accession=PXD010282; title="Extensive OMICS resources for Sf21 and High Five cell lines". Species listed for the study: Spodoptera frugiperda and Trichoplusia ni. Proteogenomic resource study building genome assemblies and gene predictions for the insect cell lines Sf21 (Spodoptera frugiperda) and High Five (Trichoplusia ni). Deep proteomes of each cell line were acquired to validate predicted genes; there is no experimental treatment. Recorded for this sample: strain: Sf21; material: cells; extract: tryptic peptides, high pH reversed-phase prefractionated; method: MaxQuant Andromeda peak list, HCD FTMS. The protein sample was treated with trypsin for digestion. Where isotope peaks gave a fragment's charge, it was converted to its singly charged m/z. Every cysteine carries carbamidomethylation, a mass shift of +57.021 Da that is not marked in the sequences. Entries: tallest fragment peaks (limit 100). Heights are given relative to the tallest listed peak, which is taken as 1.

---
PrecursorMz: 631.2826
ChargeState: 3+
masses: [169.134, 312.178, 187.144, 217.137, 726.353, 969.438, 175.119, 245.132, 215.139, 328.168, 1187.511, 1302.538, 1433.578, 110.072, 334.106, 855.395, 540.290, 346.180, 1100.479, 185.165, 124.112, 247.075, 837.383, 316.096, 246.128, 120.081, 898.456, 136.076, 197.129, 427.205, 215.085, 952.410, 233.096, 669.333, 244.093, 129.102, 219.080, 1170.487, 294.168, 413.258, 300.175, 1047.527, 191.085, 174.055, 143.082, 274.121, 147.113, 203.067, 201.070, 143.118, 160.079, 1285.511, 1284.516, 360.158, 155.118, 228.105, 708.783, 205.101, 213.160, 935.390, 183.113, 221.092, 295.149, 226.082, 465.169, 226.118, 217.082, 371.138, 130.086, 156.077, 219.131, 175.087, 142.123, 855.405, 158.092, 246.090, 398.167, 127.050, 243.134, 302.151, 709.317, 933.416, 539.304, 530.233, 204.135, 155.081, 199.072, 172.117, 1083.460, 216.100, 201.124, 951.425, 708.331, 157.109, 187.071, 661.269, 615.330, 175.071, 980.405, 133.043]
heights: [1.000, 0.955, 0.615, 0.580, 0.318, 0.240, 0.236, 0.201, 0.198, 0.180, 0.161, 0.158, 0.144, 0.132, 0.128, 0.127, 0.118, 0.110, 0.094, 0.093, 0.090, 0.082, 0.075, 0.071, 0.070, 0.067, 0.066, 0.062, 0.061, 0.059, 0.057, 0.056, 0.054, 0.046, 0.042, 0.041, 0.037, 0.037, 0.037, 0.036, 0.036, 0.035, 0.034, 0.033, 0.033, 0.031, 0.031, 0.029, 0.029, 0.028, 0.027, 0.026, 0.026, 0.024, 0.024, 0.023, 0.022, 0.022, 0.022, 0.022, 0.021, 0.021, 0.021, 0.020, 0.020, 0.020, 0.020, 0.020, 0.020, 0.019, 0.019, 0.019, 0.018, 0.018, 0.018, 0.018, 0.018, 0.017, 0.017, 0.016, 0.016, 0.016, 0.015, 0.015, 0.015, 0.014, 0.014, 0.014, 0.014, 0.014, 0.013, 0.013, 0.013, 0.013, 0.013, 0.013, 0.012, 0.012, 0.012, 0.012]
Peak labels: Imm-H at 110.072, y1-H2O at 157.109, y1-NH3 at 158.092, int. DS-CO at 175.071, y1 at 175.119, int. EG at 187.071, int. TI-CO at 187.144, int. SM-CO at 191.085, int. TI-H2O at 197.129, int. SM-H2O at 201.070, int. DS at 203.067, y3-H2O++ at 205.101, int. MT-H2O at 215.085, int. TI at 215.139, int. NE-CO at 216.100, a2 at 217.137, int. SM at 219.080, int. NE-H2O at 226.082, int. MT at 233.096, int. EL at 243.134, int. NE at 244.093, b2 at 245.132, int. MN at 246.090, int. MD at 247.075, y2-H2O at 294.168, y2-NH3 at 295.149, y2 at 312.178, int. MDS-H2O at 316.096, b3-H2O at 328.168, int. MDS at 334.106, b3 at 346.180, int. IMD at 360.158, y3 at 427.205, y4 at 540.290, y5 at 669.333, y12-NH3++ at 708.783, y6 at 726.353, y7-H2O at 837.383, y7 at 855.395, y8-H2O at 951.425, y8-NH3 at 952.410, y8 at 969.438, y9-NH3 at 1083.460, y9 at 1100.479, y10-NH3 at 1170.487, y10 at 1187.511, y11-NH3 at 1285.511, y11 at 1302.538, y12 at 1433.578
Plausible peptides: {"LMTIMDSMNEGELDHR": "confident"}
Modifications: none | Elemental formula: C76H126N22O28S3 | Calculated monoisotopic mass: 1890.8274 Da | Precursor error: -0.8 ppm | Intensity explained: 71% | Bond coverage: 14 of 15 | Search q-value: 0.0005 | Measured neutral mass: 1890.826 Da